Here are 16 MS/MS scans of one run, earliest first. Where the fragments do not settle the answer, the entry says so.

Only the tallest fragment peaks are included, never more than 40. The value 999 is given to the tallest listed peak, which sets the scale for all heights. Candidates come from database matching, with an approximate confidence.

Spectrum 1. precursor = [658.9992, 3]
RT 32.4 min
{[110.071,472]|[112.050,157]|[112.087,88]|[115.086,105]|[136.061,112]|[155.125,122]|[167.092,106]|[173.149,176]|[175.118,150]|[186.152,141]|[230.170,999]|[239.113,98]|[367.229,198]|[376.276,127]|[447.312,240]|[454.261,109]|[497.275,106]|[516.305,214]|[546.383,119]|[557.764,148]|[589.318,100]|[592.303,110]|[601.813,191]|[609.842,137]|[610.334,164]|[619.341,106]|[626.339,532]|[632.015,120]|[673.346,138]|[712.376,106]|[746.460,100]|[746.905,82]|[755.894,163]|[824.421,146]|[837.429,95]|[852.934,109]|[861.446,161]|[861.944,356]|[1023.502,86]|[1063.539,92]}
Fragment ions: y_1 at 376.276; y_2 at 447.312; y_3 at 546.383; y_5 at 746.460; y_7(2+) at 516.305; b_1 at 367.229; b_2 at 454.261; y_11-98(2+) at 712.376; y_12-98(2+) at 755.894; parent-98(3+) at 626.339; immonium H at 110.071; immonium R-17 at 112.087; tag ion at 230.170
Putative peptide: [+229.1629]-HSHS[+79.9663]GEERAEVAK[+229.1629]
Reliability: 0.98
Explained intensity: 49%
Bonds covered: 7 of 12
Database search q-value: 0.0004
Species: Homo sapiens

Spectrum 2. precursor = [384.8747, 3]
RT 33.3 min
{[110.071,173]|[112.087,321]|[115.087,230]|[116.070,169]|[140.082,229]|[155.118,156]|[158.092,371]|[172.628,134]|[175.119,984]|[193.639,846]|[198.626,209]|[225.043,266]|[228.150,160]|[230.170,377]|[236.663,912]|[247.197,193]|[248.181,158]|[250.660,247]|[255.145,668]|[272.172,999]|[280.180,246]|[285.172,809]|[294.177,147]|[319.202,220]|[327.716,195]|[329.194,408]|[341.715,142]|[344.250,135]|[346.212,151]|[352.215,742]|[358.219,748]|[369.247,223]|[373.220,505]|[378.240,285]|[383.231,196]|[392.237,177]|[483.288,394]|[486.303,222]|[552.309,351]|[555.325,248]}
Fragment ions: y_1 at 175.119; y_2 at 272.172; y_3 at 373.220; y_4 at 486.303; b_1(2+) at 193.639; b_2(2+) at 250.660; y_1-17 at 158.092; y_2-17 at 255.145; y_5-98 at 555.325; b_2-17 at 483.288; b_3-98(2+) at 285.172; b_4-98(2+) at 341.715; b_5-98(2+) at 392.237; parent-98(3+) at 352.215; immonium R-17 at 112.087; tag ion at 230.170
Putative peptide: [+229.1629]-RNS[+79.9663]LTPR
Reliability: 0.99
Explained intensity: 56%
Bonds covered: 6 of 6
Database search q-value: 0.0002
Species: Homo sapiens

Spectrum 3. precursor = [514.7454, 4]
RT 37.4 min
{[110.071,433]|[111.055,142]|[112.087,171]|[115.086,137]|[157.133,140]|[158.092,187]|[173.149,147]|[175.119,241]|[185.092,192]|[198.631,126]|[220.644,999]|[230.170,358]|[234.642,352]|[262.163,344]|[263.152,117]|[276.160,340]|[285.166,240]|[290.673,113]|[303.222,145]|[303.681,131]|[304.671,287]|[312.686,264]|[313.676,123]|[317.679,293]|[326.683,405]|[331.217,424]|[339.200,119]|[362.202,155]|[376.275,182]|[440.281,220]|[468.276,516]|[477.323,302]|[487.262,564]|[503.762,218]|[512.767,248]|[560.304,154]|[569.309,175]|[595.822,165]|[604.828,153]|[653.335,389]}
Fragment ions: y_1 at 175.119; y_5 at 487.262; b_1 at 331.217; b_2 at 468.276; b_2(2+) at 234.642; b_3(2+) at 285.166; b_10(2+) at 653.335; y_1-17 at 158.092; y_11-98(2+) at 512.767; y_12-98(2+) at 569.309; y_13-98(2+) at 604.828; b_3-18(2+) at 276.160; b_4-98(2+) at 326.683; b_5-98(2+) at 362.202; a_1 at 303.222; a_2 at 440.281; int SP at 185.092; immonium H at 110.071; immonium R-17 at 112.087; tag ion at 230.170
Putative peptide: [+229.1629]-THTT[+79.9663]ALAGRSPS[+79.9663]PASGR
Reliability: 0.45
Could also be: [+229.1629]-THTT[+79.9663]ALAGRS[+79.9663]PSPASGR, 0.20; [+229.1629]-THT[+79.9663]TALAGRSPS[+79.9663]PASGR, 0.20; [+229.1629]-THT[+79.9663]TALAGRS[+79.9663]PSPASGR, 0.10
The fragments leave the site open.
Species: Homo sapiens

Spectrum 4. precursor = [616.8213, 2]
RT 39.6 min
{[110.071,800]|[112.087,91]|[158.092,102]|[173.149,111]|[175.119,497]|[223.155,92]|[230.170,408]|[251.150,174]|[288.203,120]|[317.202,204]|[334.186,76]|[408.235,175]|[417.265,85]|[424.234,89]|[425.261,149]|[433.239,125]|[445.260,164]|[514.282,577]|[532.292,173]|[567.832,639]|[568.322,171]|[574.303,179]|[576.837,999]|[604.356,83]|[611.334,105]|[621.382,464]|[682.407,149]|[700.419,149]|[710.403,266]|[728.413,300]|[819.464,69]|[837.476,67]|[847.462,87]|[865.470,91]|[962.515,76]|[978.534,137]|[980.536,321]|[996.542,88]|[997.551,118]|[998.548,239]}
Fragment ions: y_1 at 175.119; y_2 at 288.203; y_3 at 425.261; y_5 at 621.382; b_1 at 317.202; b_2 at 445.260; y_1-17 at 158.092; y_3-17 at 408.235; y_5-17 at 604.356; b_3-98 at 514.282; b_4-98 at 611.334; b_5-98 at 710.403; b_6-98 at 847.462; b_6-98(2+) at 424.234; a_2 at 417.265; parent-98(2+) at 567.832; int HL-28 at 223.155; int HL at 251.150; int PVH at 334.186; immonium H at 110.071; immonium R-17 at 112.087; tag ion at 230.170
Putative peptide: [+229.1629]-SQS[+79.9663]PVHLR
Reliability: 0.99
Explained intensity: 60%
Bonds covered: 6 of 7
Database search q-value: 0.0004
Species: Homo sapiens

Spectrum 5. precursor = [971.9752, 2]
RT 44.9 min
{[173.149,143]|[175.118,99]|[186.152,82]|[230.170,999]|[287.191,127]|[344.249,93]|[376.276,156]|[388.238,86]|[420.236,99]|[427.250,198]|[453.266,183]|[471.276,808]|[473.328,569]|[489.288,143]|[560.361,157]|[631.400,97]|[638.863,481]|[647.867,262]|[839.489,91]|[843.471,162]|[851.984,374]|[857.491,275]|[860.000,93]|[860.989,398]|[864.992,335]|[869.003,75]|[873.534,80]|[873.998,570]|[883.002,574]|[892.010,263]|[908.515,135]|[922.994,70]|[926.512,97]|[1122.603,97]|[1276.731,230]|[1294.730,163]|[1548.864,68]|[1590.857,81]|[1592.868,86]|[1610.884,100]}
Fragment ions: y_1 at 376.276; y_2 at 473.328; y_3 at 560.361; y_4 at 631.400; y_6 at 857.491; b_1 at 287.191; b_2 at 388.238; y_6-18 at 839.489; y_7-98 at 926.512; y_10-98 at 1276.731; y_10-98(2+) at 638.863; b_3-98 at 471.276; parent-98(2+) at 922.994; tag ion at 230.170
Putative peptide: [+229.1629]-GTT[+79.9663]PPRS[+79.9663]PEASPK[+229.1629]
Reliability: 0.99
Explained intensity: 46%
Bonds covered: 7 of 12
Species: Homo sapiens

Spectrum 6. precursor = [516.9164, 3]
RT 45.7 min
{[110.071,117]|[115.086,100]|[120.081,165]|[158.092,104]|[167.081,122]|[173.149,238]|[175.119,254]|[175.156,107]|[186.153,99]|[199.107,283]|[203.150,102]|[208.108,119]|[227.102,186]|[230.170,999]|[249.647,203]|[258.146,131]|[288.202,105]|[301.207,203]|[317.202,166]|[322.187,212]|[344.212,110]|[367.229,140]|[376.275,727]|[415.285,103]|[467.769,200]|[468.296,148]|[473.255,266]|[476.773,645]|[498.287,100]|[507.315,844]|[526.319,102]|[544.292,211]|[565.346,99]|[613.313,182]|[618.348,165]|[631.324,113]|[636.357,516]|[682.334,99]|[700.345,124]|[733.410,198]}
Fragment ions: y_1 at 376.275; y_2 at 507.315; y_3 at 636.357; y_4 at 733.410; b_1 at 317.202; y_3-18 at 618.348; b_3-98 at 473.255; b_4-98 at 544.292; b_5-98 at 631.324; tag ion at 230.170
Putative peptide: [+229.1629]-SSS[+79.9663]ASSPEMK[+229.1629]
Reliability: 0.40
Could also be: [+229.1629]-SS[+79.9663]SASSPEMK[+229.1629], 0.30; [+229.1629]-SSSASS[+79.9663]PEMK[+229.1629], 0.20; [+229.1629]-SSSAS[+79.9663]SPEMK[+229.1629], 0.05
The fragments leave the site open.
Species: Homo sapiens

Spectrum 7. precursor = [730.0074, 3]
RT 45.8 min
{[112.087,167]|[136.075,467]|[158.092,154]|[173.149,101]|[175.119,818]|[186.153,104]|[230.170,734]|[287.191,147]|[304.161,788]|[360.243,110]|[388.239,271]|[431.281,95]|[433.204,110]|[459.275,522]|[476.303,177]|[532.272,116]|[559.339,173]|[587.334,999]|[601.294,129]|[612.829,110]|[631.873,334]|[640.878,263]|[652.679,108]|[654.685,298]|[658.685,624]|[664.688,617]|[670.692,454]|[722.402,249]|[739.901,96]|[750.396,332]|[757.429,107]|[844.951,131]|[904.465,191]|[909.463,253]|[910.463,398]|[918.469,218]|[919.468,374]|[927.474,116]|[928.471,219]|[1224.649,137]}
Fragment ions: y_1 at 175.119; y_2 at 304.161; y_3 at 433.204; y_4 at 532.272; b_1 at 287.191; b_2 at 388.239; b_3 at 459.275; b_4 at 587.334; b_5 at 750.396; y_1-17 at 158.092; y_5-98 at 601.294; a_2 at 360.243; a_3 at 431.281; a_4 at 559.339; a_5 at 722.402; immonium R-17 at 112.087; immonium Y at 136.075; tag ion at 230.170
Putative peptide: [+229.1629]-GTAQYSS[+79.9663]QK[+229.1629]S[+79.9663]VEER
Reliability: 0.50
Could also be: [+229.1629]-GTAQYS[+79.9663]SQK[+229.1629]S[+79.9663]VEER, 0.40; [+229.1629]-GTAQYS[+79.9663]S[+79.9663]QK[+229.1629]SVEER, 0.05
The fragments leave the site open.
Species: Homo sapiens

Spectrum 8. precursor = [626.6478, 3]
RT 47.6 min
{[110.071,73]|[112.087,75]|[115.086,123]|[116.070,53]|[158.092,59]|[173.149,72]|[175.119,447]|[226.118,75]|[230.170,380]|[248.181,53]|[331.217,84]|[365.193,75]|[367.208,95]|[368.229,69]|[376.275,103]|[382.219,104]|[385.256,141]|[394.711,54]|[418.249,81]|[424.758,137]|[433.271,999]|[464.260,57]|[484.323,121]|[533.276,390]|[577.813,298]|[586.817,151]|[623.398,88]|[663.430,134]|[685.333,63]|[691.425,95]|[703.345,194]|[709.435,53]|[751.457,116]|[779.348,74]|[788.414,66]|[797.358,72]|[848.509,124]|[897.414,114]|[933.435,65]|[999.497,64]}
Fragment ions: y_1 at 175.119; y_3 at 385.256; y_4 at 484.323; y_7(2+) at 433.271; b_1 at 331.217; b_2 at 418.249; b_3 at 533.276; y_1-17 at 158.092; y_3-17 at 368.229; y_5-17 at 623.398; y_6-17 at 751.457; y_7-17 at 848.509; y_7-17(2+) at 424.758; b_5-98 at 703.345; int PQ at 226.118; int PQR at 382.219; int PQRVPL at 691.425; immonium R-17 at 112.087; tag ion at 230.170
Putative peptide: [+229.1629]-TSDST[+79.9663]PDPQRVPLR
Reliability: 0.70
Could also be: [+229.1629]-TSDS[+79.9663]TPDPQRVPLR, 0.30
The fragments leave the site open.
Species: Homo sapiens

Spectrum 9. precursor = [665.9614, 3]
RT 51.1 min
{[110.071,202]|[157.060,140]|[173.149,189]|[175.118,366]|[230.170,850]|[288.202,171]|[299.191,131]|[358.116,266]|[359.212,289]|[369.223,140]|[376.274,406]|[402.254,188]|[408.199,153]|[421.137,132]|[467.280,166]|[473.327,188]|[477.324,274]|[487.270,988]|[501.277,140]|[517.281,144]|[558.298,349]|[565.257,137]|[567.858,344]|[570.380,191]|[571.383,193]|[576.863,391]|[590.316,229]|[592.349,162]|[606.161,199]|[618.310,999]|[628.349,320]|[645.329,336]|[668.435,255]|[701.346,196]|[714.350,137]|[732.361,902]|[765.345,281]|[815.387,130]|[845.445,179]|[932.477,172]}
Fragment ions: y_1 at 175.118; y_2 at 288.202; b_1 at 359.212; b_2 at 487.270; b_3 at 618.310; b_4 at 765.345; y_5-98 at 501.277; y_6-98 at 558.298; y_7-98 at 645.329; y_8-98 at 732.361; y_9-98 at 845.445; y_10-98 at 932.477; b_4-64 at 701.346; b_5-64 at 815.387; a_3 at 590.316; tag ion at 230.170
Putative peptide: [+229.1629]-EQMM[+15.9949]NSSISSGSGS[+79.9663]LR
Reliability: 0.70
Could also be: [+229.1629]-EQMM[+15.9949]NSSISSGS[+79.9663]GSLR, 0.30
The fragments leave the site open.
Species: Homo sapiens

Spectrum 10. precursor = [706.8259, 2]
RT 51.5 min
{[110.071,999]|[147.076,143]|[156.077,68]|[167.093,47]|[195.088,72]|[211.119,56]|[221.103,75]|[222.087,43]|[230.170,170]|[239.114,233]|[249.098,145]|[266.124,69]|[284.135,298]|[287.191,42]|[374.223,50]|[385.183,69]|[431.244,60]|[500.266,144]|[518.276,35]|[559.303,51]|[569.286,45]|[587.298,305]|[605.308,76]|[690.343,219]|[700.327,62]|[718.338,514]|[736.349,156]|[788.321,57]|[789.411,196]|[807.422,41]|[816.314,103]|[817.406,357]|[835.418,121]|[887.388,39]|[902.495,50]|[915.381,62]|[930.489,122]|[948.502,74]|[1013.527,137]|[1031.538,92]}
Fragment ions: y_1 at 147.076; y_2 at 284.135; y_3 at 385.183; b_1 at 287.191; b_2 at 374.223; b_3 at 431.244; b_4 at 518.276; b_6 at 816.314; b_7 at 915.381; y_2-18 at 266.124; b_4-18 at 500.266; b_5-98 at 587.298; b_6-98 at 718.338; b_7-98 at 817.406; b_8-98 at 930.489; b_9-98 at 1031.538; a_6 at 788.321; a_7 at 887.388; int TH-28 at 211.119; int TH-18 at 221.103; int TH at 239.114; immonium H at 110.071; tag ion at 230.170
Putative peptide: [+229.1629]-GSGSS[+79.9663]MVLTHQ
Reliability: 0.55
Could also be: [+229.1629]-GSGS[+79.9663]SMVLTHQ, 0.35; [+229.1629]-GSGSSMVLT[+79.9663]HQ, 0.10
The fragments leave the site open.
Species: Homo sapiens

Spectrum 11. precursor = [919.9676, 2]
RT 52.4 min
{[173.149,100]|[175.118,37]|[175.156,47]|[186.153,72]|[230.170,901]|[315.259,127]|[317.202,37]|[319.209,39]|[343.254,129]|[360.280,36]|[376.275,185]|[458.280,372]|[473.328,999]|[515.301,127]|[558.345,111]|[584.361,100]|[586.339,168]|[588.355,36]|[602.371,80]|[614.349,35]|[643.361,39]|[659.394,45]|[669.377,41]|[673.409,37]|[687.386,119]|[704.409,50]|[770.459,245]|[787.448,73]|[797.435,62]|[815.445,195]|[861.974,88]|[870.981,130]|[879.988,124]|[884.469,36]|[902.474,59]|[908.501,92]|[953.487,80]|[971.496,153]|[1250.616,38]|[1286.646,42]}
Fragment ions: y_1 at 376.275; y_2 at 473.328; y_3 at 602.371; y_4 at 673.409; y_5 at 770.459; b_1 at 343.254; b_2 at 458.280; b_3 at 515.301; b_4 at 586.339; b_5 at 687.386; b_6 at 815.445; b_7 at 902.474; y_3-18 at 584.361; b_5-18 at 669.377; b_6-18 at 797.435; b_7-18 at 884.469; b_8-98 at 971.496; a_1 at 315.259; a_4 at 558.345; a_5 at 659.394; a_6 at 787.448; parent-98(2+) at 870.981; tag ion at 230.170
Putative peptide: [+229.1629]-IDGATQSS[+79.9663]PAEPK[+229.1629]
Reliability: 0.98
Explained intensity: 82%
Bonds covered: 12 of 12
Species: Homo sapiens

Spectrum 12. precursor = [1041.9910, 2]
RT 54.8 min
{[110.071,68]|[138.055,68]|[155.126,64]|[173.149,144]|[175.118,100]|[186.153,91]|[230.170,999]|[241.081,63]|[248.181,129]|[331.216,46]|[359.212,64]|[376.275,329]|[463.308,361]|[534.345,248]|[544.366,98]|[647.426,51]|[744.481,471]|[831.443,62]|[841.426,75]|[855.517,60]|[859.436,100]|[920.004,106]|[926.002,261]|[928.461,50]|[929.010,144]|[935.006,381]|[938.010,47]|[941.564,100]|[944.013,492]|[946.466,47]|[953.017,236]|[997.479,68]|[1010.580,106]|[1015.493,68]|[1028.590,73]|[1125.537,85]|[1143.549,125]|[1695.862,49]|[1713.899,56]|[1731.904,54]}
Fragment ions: y_1 at 376.275; y_2 at 463.308; y_3 at 534.345; y_4 at 647.426; y_5 at 744.481; y_6-17 at 855.517; y_7-98 at 941.564; y_8-98 at 1028.590; b_2-98 at 241.081; b_6-98 at 859.436; b_7-98 at 946.466; tag ion at 230.170
Putative peptide: [+42.0106]-S[+79.9663]ESSSK[+229.1629]SS[+79.9663]QPLASK[+229.1629]
Reliability: 0.65
Could also be: [+42.0106]-SESS[+79.9663]SK[+229.1629]SS[+79.9663]QPLASK[+229.1629], 0.15; [+42.0106]-SES[+79.9663]SSK[+229.1629]SS[+79.9663]QPLASK[+229.1629], 0.10; [+42.0106]-SESSS[+79.9663]K[+229.1629]SS[+79.9663]QPLASK[+229.1629], 0.10
The fragments leave the site open.
Species: Homo sapiens

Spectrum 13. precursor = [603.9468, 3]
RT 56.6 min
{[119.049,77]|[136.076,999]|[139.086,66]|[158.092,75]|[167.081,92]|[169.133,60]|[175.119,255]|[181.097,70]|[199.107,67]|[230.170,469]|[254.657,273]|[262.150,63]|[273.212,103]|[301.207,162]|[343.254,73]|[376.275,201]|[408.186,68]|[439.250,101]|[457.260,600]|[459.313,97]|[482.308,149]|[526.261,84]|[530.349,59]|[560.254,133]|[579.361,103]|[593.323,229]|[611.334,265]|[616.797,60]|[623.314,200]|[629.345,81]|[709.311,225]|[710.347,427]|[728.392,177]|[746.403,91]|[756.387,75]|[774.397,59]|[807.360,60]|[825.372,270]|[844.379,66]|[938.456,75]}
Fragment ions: y_1 at 175.119; y_2 at 262.150; y_4 at 526.261; y_5 at 623.314; y_6 at 710.347; y_7 at 825.372; y_8 at 938.456; b_1 at 301.207; b_5 at 709.311; y_1-17 at 158.092; y_3-17 at 408.186; y_7-18 at 807.360; b_3-98 at 457.260; b_5-98 at 611.334; b_6-98 at 774.397; a_1 at 273.212; int PT-18 at 181.097; int PT at 199.107; immonium Y at 136.076; tag ion at 230.170
Putative peptide: [+229.1629]-ASS[+79.9663]PGYIDSPTYSR
Reliability: 0.80
Could also be: [+229.1629]-AS[+79.9663]SPGYIDSPTYSR, 0.15
The fragments leave the site open.
Species: Homo sapiens

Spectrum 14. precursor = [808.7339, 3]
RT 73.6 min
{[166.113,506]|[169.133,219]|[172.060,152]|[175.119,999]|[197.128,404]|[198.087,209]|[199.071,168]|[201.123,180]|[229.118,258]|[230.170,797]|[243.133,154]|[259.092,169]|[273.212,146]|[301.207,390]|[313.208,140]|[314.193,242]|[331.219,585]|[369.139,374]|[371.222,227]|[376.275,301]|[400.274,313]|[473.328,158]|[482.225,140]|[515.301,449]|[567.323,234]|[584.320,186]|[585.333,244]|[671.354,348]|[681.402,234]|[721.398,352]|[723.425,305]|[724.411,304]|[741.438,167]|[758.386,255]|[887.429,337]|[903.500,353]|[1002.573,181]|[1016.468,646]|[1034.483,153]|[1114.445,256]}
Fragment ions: y_1 at 175.119; y_2 at 331.219; y_2(2+) at 166.113; y_6 at 741.438; y_6(2+) at 371.222; b_1 at 301.207; b_2 at 400.274; b_3 at 515.301; b_8 at 1114.445; y_2-18 at 313.208; y_2-17 at 314.193; y_6-18 at 723.425; y_6-17 at 724.411; b_4-18 at 584.320; b_5-18 at 671.354; b_6-98 at 758.386; b_7-98 at 887.429; b_8-98 at 1016.468; a_1 at 273.212; int VP-28 at 169.133; int VP at 197.128; int EV-28 at 201.123; int EV at 229.118; int EI at 243.133; int EE at 259.092; int PVVDR at 567.323; tag ion at 230.170
Putative peptide: [+229.1629]-AVDSSS[+79.9663]EEIEVEVPVVDRR
Reliability: 0.40
Could also be: [+229.1629]-AVDS[+79.9663]SSEEIEVEVPVVDRR, 0.35; [+229.1629]-AVDSS[+79.9663]SEEIEVEVPVVDRR, 0.25
The fragments leave the site open.
Species: Homo sapiens

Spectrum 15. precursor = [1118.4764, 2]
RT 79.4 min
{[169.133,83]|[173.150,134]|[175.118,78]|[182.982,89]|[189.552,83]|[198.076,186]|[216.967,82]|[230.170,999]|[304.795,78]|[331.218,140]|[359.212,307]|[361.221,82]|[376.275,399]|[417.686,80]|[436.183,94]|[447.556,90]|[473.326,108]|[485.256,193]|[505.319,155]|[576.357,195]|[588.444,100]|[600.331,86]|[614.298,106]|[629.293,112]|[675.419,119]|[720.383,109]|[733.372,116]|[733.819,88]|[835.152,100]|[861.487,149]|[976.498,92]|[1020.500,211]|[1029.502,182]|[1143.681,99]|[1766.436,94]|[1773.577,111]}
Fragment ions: y_1 at 376.275; y_2 at 505.319; y_3 at 576.357; y_4 at 675.419; y_6 at 861.487; y_7 at 976.498; b_1 at 359.212; b_3-98 at 485.256; b_4-98 at 614.298; a_1 at 331.218; tag ion at 230.170
Putative peptide: [+229.1629]-EGS[+79.9663]EFS[+79.9663]FSDGEVAEK[+229.1629]
Reliability: 0.50
Could also be: [+229.1629]-EGS[+79.9663]EFSFS[+79.9663]DGEVAEK[+229.1629], 0.45
The fragments leave the site open.
Species: Homo sapiens

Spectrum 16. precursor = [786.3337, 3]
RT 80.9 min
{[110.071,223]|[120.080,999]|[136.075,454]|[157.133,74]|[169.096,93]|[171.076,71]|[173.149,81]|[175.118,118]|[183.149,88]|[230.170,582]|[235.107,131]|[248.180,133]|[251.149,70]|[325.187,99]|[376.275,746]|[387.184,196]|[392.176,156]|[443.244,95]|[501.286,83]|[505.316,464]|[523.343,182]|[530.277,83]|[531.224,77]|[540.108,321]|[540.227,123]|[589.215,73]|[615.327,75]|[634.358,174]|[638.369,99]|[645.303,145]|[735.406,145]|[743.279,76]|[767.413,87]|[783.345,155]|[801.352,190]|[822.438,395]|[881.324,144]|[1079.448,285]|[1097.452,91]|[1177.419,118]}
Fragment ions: y_1 at 376.275; y_2 at 505.316; y_3 at 634.358; y_4 at 735.406; y_5 at 822.438; b_5 at 743.279; b_3-98 at 443.244; b_4-98 at 530.277; b_5-98 at 645.303; b_9-98 at 1177.419; immonium F at 120.080; immonium Y at 136.075; tag ion at 230.170
Putative peptide: [+229.1629]-SGS[+79.9663]SDS[+79.9663]SYDFLSTEEK[+229.1629]
Reliability: 0.20
Could also be: [+229.1629]-SGS[+79.9663]SDSS[+79.9663]YDFLSTEEK[+229.1629], 0.20; [+229.1629]-S[+79.9663]GSSDS[+79.9663]SYDFLSTEEK[+229.1629], 0.15; [+229.1629]-S[+79.9663]GSSDSS[+79.9663]YDFLSTEEK[+229.1629], 0.10
The fragments leave the site open.

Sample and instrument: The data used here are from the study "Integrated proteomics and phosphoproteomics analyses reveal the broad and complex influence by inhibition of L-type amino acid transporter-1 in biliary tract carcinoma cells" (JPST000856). The biological source of the sample is Homo sapiens. The peptides result from digestion with trypsin. The data come from Q Exactive.